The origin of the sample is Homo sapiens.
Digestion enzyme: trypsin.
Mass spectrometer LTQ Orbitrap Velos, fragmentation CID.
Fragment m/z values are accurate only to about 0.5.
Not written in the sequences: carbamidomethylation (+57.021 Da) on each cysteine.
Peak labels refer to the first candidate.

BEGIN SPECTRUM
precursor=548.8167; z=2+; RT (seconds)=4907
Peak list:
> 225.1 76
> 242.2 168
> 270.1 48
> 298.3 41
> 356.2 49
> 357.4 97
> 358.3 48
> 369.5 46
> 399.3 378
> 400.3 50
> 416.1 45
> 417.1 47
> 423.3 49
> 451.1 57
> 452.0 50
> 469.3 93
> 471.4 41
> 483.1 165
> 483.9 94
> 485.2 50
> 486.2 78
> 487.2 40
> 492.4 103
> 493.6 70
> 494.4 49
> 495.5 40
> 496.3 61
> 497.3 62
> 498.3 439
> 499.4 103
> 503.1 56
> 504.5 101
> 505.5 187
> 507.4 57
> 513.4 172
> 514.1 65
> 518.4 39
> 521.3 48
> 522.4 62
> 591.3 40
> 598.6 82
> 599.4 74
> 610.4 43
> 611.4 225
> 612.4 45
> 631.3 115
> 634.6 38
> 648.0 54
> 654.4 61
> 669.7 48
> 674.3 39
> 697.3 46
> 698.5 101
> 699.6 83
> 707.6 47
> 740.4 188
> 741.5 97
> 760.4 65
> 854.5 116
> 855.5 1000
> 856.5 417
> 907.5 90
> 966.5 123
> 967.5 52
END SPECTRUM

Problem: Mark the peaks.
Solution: 225.1 (b2-NH3) | 242.2 (b2) | 298.3 (y2) | 357.4 (b3) | 399.3 (y3) | 400.3 (y3 13C) | 469.3 (b4-NH3) | 486.2 (b4) | 492.4 (y8^2+) | 498.3 (y4) | 499.4 (y4 13C) | 611.4 (y5) | 612.4 (y5 13C) | 698.5 (b6) | 740.4 (y6) | 741.5 (y6 13C) | 855.5 (y7) | 856.5 (y7 13C) | 966.5 (y8-NH3) | 967.5 (y8-NH3 13C)

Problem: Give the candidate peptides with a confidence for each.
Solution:
  LQDELVTLR(+10) - 0.99

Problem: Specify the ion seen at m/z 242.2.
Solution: It is b2 at m/z 242.2: the first 2 residues (LQ), charge 1+.